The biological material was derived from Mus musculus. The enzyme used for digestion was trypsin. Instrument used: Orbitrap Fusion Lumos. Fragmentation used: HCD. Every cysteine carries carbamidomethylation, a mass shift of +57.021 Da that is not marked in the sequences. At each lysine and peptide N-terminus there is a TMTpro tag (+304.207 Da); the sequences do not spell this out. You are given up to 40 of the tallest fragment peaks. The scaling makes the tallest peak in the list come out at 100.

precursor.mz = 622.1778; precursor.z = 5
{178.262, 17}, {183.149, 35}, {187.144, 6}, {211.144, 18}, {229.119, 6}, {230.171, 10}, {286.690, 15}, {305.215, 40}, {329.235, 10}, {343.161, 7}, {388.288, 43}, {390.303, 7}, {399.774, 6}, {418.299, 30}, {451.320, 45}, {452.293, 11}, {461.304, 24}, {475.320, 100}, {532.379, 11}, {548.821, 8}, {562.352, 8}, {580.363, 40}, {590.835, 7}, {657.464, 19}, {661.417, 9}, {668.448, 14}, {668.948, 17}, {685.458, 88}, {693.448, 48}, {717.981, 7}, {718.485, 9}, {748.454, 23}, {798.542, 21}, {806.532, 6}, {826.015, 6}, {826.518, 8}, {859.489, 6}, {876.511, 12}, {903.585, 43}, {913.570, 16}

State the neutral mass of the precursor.
3105.853 Da, found by subtracting 1.00728 from the m/z and multiplying the difference by 5.

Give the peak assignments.
451.320 (y1), 580.363 (y2), 693.448 (y3), 806.532 (y4), 903.585 (y5), 452.293 (y5++), 668.448 (y6++), 717.981 (y7++), 826.015 (y9++), 418.299 (b1), 475.320 (b2), 685.458 (b4), 798.542 (b5), 913.570 (b6), 562.352 (y2-H2O), 390.303 (a1), 657.464 (a4), 183.149 (PI-CO internal), 211.144 (PI internal), 229.119 (LD internal), 343.161 (LDN internal), 532.379 (VK internal), 661.417 (EVK internal), 748.454 (SEVK internal), 305.215 (cleaved tag), 668.948 (y6++ isotope), 718.485 (y7++ isotope), 826.518 (y9++ isotope)

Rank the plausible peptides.
IGPILDNSTLQSEVKPILEK
How sure: confident

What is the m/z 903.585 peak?
m/z: 903.585 | Ion: y5 | Description: the last 5 residues (PILEK), charge 1+